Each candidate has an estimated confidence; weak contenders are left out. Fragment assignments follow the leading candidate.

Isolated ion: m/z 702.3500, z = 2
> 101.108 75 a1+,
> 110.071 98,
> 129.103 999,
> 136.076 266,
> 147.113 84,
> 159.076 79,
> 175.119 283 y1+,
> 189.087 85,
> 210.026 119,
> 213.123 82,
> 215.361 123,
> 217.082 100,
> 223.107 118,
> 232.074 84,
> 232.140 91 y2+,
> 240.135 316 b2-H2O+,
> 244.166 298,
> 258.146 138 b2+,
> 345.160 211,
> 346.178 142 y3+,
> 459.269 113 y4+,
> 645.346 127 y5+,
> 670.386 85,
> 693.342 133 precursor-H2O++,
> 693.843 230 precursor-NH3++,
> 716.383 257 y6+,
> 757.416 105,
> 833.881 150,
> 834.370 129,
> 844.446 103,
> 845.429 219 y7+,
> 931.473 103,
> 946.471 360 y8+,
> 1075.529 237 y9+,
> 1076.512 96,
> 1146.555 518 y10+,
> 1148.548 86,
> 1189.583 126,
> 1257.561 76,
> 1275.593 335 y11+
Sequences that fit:
* KEAETEAWINGR: 99%
Monoisotopic mass: 1402.6841 Da
Precursor mass error: +1.0 ppm
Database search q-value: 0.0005
Stretches of unproven order: none

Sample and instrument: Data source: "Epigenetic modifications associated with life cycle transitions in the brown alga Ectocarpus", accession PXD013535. The sample was prepared from Ectocarpus siliculosus. Conditions of this sample: strain: Ec32; material: histones from isolated nuclei; extract: acid-extracted histones, SDS-PAGE gel band, protease digest. Peptides were produced with trypsin as the protease. The spectra come from Q Exactive HF-X, and fragmentation was by HCD.